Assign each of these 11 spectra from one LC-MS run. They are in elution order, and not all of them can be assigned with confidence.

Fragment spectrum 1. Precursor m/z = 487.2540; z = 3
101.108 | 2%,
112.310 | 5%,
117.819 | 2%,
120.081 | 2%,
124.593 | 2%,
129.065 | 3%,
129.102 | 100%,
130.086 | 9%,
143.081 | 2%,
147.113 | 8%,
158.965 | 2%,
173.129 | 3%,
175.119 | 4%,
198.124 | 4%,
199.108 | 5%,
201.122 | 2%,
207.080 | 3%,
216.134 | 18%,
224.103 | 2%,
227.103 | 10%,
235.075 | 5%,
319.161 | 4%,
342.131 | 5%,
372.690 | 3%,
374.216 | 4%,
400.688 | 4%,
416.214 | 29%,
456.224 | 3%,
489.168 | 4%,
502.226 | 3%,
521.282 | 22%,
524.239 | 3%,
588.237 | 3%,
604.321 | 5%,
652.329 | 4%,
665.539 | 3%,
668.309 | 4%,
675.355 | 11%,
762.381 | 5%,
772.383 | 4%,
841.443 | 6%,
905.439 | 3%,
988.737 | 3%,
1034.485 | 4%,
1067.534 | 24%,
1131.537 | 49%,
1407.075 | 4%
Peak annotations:
y1+ +K	147.113
y3+ +GD	319.161
y4+ +P	416.214
y8+	905.439
y9+ +E	1034.485
y10+ +P	1131.537
b2+ +IS	201.122
y1-H2O+	129.102
y1-NH3+	130.086
y8-CH4SO+	841.443
y10-CH4SO+	1067.534
b6-H2O+	652.329
a2+	173.129
internal-PED	342.131
internal-PEDM[Oxidation]	489.168
internal-PEDM[Oxidation]V	588.237
immonium K	101.108
Interpretation: ISKPEDM[Oxidation]VKPGDK
P(correct): 99%
Alternatives: none close
Calculated monoisotopic mass: 1458.7388 Da
Matched intensity: 63%
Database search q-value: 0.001

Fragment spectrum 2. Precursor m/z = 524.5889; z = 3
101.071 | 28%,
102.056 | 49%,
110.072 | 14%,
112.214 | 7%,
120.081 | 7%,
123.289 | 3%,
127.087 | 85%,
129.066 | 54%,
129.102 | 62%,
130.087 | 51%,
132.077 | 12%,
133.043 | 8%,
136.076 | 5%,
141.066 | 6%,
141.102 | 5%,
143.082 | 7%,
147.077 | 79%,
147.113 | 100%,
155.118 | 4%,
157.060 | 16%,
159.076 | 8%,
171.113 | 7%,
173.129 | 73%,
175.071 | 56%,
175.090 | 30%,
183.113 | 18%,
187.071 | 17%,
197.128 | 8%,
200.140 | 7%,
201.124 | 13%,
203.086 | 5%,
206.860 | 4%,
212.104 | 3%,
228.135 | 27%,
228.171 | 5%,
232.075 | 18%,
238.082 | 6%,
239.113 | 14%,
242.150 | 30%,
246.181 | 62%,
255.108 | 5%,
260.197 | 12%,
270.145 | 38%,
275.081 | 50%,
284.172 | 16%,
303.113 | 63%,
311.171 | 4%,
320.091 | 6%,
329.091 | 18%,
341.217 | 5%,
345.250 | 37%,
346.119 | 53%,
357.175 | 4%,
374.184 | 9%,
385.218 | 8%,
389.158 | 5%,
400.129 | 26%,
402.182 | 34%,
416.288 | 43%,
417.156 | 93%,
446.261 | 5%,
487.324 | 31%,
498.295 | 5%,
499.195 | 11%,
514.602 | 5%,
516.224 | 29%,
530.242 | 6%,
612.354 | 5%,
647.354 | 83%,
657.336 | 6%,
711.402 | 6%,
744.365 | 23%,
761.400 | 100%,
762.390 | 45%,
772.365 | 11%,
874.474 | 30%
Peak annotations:
y1+ +K	147.113
y2+ +H	284.172
y3+ +T	385.218
y4+ +L	498.295
y5+ +N	612.354
y6+ +V	711.402
b2+ +AM	203.086
y1-H2O+	129.102
y1-NH3+	130.087
b5-H2O+	499.195
a2+	175.090
immonium Q	101.071
immonium E	102.056
immonium H	110.072
Interpretation: AMGEQSEQVNLTHK
P(correct): 90%
Alternatives: none close
Calculated monoisotopic mass: 1570.7410 Da
Matched intensity: 20%
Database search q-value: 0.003
Probable co-eluting peptide: SSLNC[Carbamidomethyl]AAVVK [z=2] - b2+ 175.071, y2+ 246.181, y3+ 345.250, y4+ 416.288, y5+ 487.324, y6+ 647.354, y7+ 761.400

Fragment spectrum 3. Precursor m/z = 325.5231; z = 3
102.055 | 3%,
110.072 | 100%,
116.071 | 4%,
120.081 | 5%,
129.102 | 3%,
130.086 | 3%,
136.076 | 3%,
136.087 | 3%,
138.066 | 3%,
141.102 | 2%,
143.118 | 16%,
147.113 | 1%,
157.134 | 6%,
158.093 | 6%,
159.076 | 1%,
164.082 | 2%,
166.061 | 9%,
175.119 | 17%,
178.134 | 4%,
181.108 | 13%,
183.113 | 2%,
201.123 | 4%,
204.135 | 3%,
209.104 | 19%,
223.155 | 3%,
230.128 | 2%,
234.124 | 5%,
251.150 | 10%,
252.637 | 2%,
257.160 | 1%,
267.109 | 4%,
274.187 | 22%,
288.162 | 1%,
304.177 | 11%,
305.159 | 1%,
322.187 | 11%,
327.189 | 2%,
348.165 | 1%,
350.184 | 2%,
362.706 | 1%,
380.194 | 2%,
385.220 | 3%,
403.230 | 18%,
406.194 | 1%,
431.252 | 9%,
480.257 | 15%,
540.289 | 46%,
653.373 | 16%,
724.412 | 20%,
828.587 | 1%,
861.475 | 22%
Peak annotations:
y1+ +R	175.119
y2+ +V	274.187
y3+ +E	403.230
y4+ +H	540.289
y5+ +L	653.373
y5++	327.189
y6+ +A	724.412
y6++	362.706
y7+ +H	861.475
b2+ +IH	251.150
b3+ +A	322.187
y1-NH3+	158.093
y2-NH3+	257.160
y3-H2O+	385.220
b3-H2O+	304.177
a2+	223.155
internal-HA-CO	181.108
internal-HA	209.104
internal-HE	267.109
internal-LHE	380.194
immonium E	102.055
immonium H	110.072
Interpretation: IHALHEVR
P(correct): 70%
Alternatives: IHAIHEVR (25%)
I/L variants: identical fragment masses.

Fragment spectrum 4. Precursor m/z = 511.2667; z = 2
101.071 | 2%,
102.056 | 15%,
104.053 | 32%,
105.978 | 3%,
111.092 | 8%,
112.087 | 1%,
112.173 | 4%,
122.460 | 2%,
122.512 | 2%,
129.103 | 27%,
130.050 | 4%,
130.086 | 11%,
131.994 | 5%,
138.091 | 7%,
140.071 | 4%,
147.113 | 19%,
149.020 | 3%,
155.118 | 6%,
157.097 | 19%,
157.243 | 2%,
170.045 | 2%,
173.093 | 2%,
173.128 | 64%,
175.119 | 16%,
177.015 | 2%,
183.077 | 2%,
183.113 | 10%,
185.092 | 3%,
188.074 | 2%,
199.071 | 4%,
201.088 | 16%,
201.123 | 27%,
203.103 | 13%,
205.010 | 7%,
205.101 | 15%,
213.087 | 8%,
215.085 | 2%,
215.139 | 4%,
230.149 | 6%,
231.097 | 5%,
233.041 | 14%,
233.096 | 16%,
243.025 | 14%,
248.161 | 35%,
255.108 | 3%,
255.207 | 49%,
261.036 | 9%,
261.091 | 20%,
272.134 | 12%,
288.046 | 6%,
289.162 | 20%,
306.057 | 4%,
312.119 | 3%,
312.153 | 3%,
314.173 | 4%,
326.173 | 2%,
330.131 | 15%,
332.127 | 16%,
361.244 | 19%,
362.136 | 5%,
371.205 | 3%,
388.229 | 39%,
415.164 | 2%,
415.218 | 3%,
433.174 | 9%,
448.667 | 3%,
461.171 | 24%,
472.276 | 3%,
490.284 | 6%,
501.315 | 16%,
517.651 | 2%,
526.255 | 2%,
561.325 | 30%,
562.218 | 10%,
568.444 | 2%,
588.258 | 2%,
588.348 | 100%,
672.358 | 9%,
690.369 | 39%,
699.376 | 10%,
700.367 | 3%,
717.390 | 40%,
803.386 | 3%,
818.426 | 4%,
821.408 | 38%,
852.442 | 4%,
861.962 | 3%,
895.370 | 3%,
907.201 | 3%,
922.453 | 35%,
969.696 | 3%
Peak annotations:
y1+ +K	147.113
y2+ +T	248.161
y3+ +I	361.244
y4+ +E	490.284
y5+ +A	561.325
y6+ +E	690.369
y7+ +M	821.408
y8+ +T	922.453
b2+ +VT	201.123
y1-H2O+	129.103
y1-NH3+	130.086
y2-H2O+	230.149
y4-H2O+	472.276
y6-H2O+	672.358
b2-H2O+	183.113
a2+	173.128
internal-EAE-H2O	312.119
internal-AEI	314.173
internal-EAE	330.131
internal-MEA	332.127
internal-TME	362.136
internal-AEIT	415.218
internal-TMEA	433.174
internal-MEAE	461.171
immonium E	102.056
immonium M	104.053
Interpretation: VTMEAEITK
P(correct): 99%
Alternatives: none close
Calculated monoisotopic mass: 1020.5161 Da
Matched intensity: 45%
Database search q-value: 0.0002

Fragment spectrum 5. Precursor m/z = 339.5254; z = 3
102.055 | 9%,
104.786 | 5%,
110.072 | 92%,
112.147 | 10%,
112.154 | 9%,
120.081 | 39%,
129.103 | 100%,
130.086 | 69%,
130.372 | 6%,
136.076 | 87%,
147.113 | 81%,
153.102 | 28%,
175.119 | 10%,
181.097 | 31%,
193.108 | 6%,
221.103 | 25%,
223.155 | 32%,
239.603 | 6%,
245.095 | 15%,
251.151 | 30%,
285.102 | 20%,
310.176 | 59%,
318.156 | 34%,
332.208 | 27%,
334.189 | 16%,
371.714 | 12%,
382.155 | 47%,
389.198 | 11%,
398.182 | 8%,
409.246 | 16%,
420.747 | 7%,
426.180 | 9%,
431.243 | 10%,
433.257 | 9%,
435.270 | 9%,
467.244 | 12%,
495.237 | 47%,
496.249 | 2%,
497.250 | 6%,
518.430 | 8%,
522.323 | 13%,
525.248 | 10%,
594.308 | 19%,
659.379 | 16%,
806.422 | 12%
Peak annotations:
y1+ +K	147.113
y2+ +Y	310.176
y3+ +V	409.246
y4+ +I	522.323
y5+ +H	659.379
y6+ +M[Oxidation]	806.422
b4+	495.237
y1-H2O+	129.103
y1-NH3+	130.086
b4-CH4SO+	431.243
a4+	467.244
internal-HI-CO	223.155
internal-PM[Oxidation]	245.095
internal-HI	251.151
internal-M[Oxidation]H	285.102
internal-PM[Oxidation]H	382.155
internal-M[Oxidation]HIV	497.250
internal-PM[Oxidation]HIV	594.308
immonium H	110.072
immonium Y	136.076
Interpretation: IPM[Oxidation]HIVYK
P(correct): 99%
Alternatives: none close
Calculated monoisotopic mass: 1015.5525 Da
Matched intensity: 69%
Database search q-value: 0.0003

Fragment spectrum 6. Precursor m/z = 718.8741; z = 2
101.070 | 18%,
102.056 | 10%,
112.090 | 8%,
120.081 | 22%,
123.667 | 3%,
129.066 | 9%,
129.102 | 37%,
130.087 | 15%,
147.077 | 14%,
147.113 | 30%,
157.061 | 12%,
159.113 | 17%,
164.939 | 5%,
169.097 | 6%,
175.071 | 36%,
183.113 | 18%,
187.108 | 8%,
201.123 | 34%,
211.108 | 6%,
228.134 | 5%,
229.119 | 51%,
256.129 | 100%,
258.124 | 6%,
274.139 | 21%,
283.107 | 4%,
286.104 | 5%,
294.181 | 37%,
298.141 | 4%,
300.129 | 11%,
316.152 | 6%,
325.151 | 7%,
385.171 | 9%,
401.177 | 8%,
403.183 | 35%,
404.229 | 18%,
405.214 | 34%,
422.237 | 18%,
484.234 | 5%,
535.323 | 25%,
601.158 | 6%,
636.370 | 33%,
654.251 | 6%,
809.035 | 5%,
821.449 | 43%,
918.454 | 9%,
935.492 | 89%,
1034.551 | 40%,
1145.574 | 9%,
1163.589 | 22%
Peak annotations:
y1+ +K	147.113
y2+ +F	294.181
y3+ +Q	422.237
y4+ +L	535.323
y5+ +T	636.370
y7+ +GQ	821.449
y8+ +N	935.492
y9+ +V	1034.551
y10+ +E	1163.589
b2+ +SS	175.071
b3+ +V	274.139
b4+ +E	403.183
y1-H2O+	129.102
y1-NH3+	130.087
y3-H2O+	404.229
y3-NH3+	405.214
y8-NH3+	918.454
b2-H2O+	157.061
b3-H2O+	256.129
b4-H2O+	385.171
b5-H2O+	484.234
a2+	147.077
internal-SV-CO	159.113
internal-SV-H2O	169.097
internal-SV	187.108
internal-VE-CO	201.123
internal-VE-H2O	211.108
internal-VE	229.119
internal-SVE-H2O	298.141
internal-NGQ	300.129
internal-SVE	316.152
internal-NGQT	401.177
immonium Q	101.070
immonium E	102.056
immonium F	120.081
Interpretation: SSVEVNGQTLQFK
P(correct): 99%
Alternatives: none close
Calculated monoisotopic mass: 1435.7307 Da
Matched intensity: 90%
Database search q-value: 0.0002

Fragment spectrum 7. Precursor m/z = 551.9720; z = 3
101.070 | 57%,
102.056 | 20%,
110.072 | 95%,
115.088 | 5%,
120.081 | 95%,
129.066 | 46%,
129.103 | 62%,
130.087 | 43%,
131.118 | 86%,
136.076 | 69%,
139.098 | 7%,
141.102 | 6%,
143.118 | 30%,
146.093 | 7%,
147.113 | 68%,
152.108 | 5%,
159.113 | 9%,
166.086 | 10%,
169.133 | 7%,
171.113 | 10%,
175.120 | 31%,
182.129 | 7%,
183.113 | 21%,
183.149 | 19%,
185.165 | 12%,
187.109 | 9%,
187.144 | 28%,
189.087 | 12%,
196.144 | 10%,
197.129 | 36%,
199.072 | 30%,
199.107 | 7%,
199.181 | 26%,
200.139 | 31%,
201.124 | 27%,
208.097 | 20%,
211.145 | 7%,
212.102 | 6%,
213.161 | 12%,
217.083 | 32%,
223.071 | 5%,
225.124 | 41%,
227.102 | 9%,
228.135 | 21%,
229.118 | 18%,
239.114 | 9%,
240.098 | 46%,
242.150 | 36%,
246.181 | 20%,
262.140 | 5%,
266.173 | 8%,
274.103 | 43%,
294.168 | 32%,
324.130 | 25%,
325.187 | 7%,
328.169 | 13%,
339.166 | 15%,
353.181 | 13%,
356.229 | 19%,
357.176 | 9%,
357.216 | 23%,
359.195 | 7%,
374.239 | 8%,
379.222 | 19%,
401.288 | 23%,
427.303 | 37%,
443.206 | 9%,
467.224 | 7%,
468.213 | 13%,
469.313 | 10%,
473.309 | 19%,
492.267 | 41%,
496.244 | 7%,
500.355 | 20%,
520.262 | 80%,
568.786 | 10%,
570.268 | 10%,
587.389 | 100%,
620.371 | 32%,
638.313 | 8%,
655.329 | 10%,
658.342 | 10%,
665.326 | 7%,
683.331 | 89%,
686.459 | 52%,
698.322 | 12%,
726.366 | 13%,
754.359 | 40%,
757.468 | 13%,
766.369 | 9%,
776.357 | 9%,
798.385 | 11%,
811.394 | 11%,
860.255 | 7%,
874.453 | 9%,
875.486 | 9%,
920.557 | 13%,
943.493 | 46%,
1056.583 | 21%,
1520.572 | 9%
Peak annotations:
y1+ +K	147.113
y2+ +V	246.181
y3+ +Q	374.239
y4+ +V	473.309
y5+ +F	620.371
y6++ +H	379.222
y8+ +GE	943.493
y9+ +I	1056.583
b2+ +IQ	242.150
y1-H2O+	129.103
y1-NH3+	130.087
y3-H2O+	356.229
y3-NH3+	357.216
b2-NH3+	225.124
b3-NH3+	353.181
internal-GEH	324.130
internal-QLD	357.176
immonium Q	101.070
immonium E	102.056
immonium H	110.072
immonium F	120.081
Interpretation: IQQLDIGEHFVQVK
P(correct): 99%
Alternatives: none close
Calculated monoisotopic mass: 1652.8886 Da
Matched intensity: 32%
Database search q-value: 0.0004

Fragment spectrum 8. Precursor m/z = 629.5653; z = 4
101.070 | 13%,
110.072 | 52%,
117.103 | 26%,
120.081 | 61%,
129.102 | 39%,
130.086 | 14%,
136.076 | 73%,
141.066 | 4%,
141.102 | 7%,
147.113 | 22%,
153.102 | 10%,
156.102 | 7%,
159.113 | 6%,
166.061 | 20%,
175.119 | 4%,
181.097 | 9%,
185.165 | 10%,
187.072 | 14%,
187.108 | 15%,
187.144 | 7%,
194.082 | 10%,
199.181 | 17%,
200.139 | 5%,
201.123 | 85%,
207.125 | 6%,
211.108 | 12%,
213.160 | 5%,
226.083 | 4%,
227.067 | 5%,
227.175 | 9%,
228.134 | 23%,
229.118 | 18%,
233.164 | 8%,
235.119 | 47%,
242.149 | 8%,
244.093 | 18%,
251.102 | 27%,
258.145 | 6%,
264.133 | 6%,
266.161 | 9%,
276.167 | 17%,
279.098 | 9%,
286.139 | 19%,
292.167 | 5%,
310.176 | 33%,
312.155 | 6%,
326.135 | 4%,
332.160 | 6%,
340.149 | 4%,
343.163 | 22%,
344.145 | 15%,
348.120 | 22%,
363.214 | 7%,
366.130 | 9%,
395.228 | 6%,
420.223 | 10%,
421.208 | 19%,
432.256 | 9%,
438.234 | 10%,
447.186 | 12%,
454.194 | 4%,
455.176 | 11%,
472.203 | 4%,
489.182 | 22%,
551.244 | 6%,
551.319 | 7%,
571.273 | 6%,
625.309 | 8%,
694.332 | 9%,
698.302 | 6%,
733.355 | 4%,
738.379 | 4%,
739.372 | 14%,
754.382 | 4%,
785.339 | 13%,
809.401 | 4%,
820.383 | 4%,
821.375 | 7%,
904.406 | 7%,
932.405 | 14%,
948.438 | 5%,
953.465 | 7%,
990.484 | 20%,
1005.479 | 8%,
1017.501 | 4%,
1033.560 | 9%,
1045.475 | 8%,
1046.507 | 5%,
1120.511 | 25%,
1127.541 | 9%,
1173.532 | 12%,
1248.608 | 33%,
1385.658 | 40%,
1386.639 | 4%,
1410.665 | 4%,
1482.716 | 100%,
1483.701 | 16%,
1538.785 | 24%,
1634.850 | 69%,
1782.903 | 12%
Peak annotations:
y1+ +K	147.113
y2+ +Y	310.176
y3+ +Q	438.234
y4+ +I	551.319
y4++	276.167
y7+ +C[Carbamidomethyl]FF	1005.479
y8+ +D	1120.511
y9+ +K	1248.608
y10+ +H	1385.658
y11+ +P	1482.716
b2+ +VQ	228.134
b3+ +D	343.163
b5+ +ID	571.273
b7+ +YS	821.375
y1-H2O+	129.102
y1-NH3+	130.086
y2-H2O+	292.167
y3-H2O+	420.223
y3-NH3+	421.208
y11-NH3++	733.355
b2-NH3+	211.108
b3-NH3+	326.135
a2+	200.139
p-NH3++++	625.309
internal-DID	344.145
internal-DYS-H2O	348.120
internal-PHK	363.214
internal-DYS	366.130
internal-C[Carbamidomethyl]FF	455.176
internal-QDID	472.203
internal-PHKDC[Carbamidomethyl]F	785.339
immonium Q	101.070
immonium H	110.072
immonium F	120.081
immonium Y	136.076
Interpretation: VQDIDYSVIPHKDC[Carbamidomethyl]FFIQYK
P(correct): 99%
Alternatives: none close
Calculated monoisotopic mass: 2514.2253 Da
Matched intensity: 49%
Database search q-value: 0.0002

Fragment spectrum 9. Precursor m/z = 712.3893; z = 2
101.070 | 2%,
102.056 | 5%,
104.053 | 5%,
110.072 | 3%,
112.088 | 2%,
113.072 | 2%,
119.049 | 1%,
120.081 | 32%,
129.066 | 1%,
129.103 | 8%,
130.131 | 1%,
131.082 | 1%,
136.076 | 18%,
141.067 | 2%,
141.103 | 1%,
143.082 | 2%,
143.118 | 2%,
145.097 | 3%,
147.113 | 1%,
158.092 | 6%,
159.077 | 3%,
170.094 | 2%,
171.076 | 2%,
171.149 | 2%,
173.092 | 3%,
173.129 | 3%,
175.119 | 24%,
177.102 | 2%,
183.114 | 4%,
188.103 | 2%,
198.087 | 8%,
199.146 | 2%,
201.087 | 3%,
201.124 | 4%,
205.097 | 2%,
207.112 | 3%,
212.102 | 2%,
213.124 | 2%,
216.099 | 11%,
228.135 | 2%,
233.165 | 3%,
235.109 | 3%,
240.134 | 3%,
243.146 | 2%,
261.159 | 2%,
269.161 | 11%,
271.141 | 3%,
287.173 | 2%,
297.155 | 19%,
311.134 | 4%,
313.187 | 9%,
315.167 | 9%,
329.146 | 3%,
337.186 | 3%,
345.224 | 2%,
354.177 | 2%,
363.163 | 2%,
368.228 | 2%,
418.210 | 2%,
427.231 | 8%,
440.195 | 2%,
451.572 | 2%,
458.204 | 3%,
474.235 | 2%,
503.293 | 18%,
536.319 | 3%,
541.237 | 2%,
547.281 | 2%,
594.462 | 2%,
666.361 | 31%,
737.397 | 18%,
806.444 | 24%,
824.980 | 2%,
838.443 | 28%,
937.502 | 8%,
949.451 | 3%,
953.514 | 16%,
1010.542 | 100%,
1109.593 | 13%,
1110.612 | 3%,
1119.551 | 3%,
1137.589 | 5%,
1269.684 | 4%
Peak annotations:
y1+ +R	175.119
y4+ +FTL	536.319
y7+ +GNV	806.444
y8+ +F	953.514
y9+ +G	1010.542
y10+ +V	1109.593
b4+	315.167
y1-NH3+	158.092
b4-H2O+	297.155
b12-NH3+	1119.551
a2+	129.103
a4+	287.173
internal-GT-CO	131.082
internal-GT-H2O	141.067
internal-GT	159.077
internal-TV-CO	173.129
internal-GF-CO	177.102
internal-TV-H2O	183.114
internal-GGT-H2O	198.087
internal-TV	201.124
internal-GF	205.097
internal-GGT	216.099
internal-GNV	271.141
internal-FGNV	418.210
immonium R-NH3	112.088
immonium F	120.081
Interpretation: VGGTVGFGNVFTLR
P(correct): 90%
Alternatives: none close
Calculated monoisotopic mass: 1422.7619 Da
Matched intensity: 53%
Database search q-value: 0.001

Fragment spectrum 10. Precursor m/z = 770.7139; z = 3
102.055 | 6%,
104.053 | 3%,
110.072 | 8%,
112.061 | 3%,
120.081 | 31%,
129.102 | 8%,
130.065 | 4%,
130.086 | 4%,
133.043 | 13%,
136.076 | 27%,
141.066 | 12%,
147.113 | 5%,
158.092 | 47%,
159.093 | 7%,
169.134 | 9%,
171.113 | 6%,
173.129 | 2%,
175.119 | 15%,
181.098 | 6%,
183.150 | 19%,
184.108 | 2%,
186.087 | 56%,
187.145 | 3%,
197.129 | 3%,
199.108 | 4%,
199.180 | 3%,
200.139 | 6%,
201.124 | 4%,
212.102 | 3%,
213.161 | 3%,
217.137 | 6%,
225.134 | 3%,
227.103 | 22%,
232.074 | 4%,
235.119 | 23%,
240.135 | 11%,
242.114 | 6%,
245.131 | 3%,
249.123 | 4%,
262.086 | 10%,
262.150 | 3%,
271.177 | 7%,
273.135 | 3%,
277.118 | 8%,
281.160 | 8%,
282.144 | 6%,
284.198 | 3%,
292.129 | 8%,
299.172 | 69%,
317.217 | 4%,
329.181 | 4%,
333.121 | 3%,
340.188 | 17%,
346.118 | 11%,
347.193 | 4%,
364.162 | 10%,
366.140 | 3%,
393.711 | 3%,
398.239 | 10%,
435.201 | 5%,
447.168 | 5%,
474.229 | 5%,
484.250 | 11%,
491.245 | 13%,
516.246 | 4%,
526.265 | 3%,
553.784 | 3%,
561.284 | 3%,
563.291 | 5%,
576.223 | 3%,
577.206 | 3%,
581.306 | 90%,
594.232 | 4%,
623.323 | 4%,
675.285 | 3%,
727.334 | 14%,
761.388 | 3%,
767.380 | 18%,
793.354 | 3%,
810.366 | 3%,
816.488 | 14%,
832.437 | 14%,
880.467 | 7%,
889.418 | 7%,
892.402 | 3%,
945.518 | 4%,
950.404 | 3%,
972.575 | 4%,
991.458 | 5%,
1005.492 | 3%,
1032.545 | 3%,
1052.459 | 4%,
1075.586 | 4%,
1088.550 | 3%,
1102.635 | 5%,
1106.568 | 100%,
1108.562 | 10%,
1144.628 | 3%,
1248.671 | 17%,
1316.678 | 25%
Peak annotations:
y1+ +K	147.113
y3+ +GL	317.217
y5+ +DE	561.284
y8+ +GTI	832.437
y9+ +I	945.518
y10+ +S	1032.545
b2+ +IM	245.131
y1-H2O+	129.102
y1-NH3+	130.086
a2+	217.137
immonium E	102.055
immonium M	104.053
Interpretation: IMTIETADSANMSIGTIDEGLK
P(correct): 90%
Alternatives: none close
Calculated monoisotopic mass: 2309.1131 Da
Matched intensity: 6%
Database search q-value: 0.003
Probable co-eluting peptide: NAIVFTC[Carbamidomethyl]ANPIPEIWPHEAK [z=3] - b2+ 186.087, b3+ 299.172, y3+ 347.193, b4+ 398.239, y4+ 484.250, y6+ 767.380, y7+ 880.467, b9+ 991.458

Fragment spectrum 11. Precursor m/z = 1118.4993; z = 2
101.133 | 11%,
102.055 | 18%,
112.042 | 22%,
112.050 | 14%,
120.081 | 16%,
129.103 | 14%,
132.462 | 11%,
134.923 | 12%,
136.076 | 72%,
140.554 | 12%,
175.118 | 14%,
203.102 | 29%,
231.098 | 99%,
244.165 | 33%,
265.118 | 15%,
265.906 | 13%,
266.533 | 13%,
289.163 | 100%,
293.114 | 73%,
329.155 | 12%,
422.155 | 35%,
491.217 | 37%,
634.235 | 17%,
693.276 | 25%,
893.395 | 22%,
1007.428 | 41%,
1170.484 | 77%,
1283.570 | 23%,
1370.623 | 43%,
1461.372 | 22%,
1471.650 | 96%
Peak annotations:
y1+ +R	175.118
y2+ +N	289.163
y4+ +SD	491.217
y6+ +SD	693.276
y8+ +SL	893.395
y9+ +N	1007.428
y10+ +Y	1170.484
y11+ +L	1283.570
y12+ +S	1370.623
y13+ +T	1471.650
b2+ +TE	231.098
b5-H2O+	634.235
a2+	203.102
internal-EY-CO	265.118
internal-EY	293.114
internal-EYE	422.155
immonium E	102.055
immonium Y	136.076
Interpretation: TEYEELTSLYNSLSDSDNR
P(correct): 99%
Alternatives: none close
Calculated monoisotopic mass: 2234.9815 Da
Matched intensity: 80%
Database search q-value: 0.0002

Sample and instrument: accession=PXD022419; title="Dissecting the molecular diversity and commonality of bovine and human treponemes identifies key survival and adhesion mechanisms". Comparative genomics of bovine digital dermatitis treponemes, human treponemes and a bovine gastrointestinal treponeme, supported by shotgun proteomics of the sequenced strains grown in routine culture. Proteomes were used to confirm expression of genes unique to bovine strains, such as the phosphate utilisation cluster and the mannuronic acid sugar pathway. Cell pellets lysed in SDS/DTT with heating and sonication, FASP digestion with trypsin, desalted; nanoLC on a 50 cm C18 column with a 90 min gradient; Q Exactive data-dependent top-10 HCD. The sample: organism: Treponema pedis; material: cell pellet. The protease used was trypsin. Mass spectrometer: Q Exactive.